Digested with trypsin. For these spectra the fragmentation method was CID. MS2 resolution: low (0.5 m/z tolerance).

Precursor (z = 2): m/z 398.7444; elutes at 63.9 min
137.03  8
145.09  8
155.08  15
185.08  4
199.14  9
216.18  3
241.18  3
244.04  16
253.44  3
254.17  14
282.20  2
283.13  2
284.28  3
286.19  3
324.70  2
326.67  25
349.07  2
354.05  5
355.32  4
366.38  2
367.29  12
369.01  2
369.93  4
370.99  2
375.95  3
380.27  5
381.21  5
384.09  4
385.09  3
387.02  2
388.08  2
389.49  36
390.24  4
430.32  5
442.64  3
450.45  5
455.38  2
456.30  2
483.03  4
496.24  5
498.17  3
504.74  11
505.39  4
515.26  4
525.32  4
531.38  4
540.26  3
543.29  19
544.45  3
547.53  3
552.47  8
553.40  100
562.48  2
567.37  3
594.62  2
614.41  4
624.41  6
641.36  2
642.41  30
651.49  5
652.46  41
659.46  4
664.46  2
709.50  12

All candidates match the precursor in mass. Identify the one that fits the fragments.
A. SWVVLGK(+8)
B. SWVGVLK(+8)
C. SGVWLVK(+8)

Answer: C
Matching the b and y ions to the spectrum gives 4 for A, 6 for B and 13 for C.

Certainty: almost certain
Labelled peaks:
- y4+, 553.40
- y5+, 652.46
- precursor-H2O++, 389.49
- b6+, 642.41
- y5++, 326.67
- b5+, 543.29
- b3+, 244.04
- y1+, 155.08
- y2+, 254.17
- y3+, 367.29
- y6+, 709.50
- b2+, 145.09
- b6-H2O+, 624.41
- b4+, 430.32
- a6+, 614.41
- b5-H2O+, 525.32
- a3+, 216.18
- b5+ iso1, 544.45